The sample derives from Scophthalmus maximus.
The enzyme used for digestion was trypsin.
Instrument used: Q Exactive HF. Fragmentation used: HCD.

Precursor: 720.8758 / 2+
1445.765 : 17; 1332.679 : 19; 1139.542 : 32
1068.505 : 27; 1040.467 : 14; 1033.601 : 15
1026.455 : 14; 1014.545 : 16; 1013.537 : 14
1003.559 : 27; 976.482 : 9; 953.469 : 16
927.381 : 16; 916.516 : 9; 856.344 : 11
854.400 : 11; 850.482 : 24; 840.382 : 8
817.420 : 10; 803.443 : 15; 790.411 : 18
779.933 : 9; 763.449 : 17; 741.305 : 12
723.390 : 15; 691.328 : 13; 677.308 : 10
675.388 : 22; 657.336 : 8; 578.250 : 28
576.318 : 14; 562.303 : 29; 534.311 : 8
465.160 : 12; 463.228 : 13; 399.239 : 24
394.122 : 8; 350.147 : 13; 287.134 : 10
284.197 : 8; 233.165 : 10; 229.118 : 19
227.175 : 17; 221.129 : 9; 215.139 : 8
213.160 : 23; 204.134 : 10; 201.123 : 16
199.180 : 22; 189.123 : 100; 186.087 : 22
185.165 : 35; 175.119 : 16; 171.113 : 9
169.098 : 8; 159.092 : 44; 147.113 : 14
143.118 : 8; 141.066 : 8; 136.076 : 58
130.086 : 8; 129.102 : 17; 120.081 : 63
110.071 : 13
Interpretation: LVWYIDYDALLG (99%)
Mods: none
Formula: C71H101N13O19
Error: +2.3 ppm
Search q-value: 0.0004
Neutral mass: 1439.737 Da
Assigned peaks: 189.123 is y2; 213.160 is b2; 399.239 is b3; 562.303 is b4; 675.388 is b5; 790.411 is b6; 953.469 is b7; 1068.505 is b8; 1139.542 is b9; 171.113 is y2-H2O; 284.197 is y3-H2O; 185.165 is a2; 534.311 is a4; 394.122 is internal DYD; 465.160 is internal DYDA; 136.076 is Y immonium; 159.092 is W immonium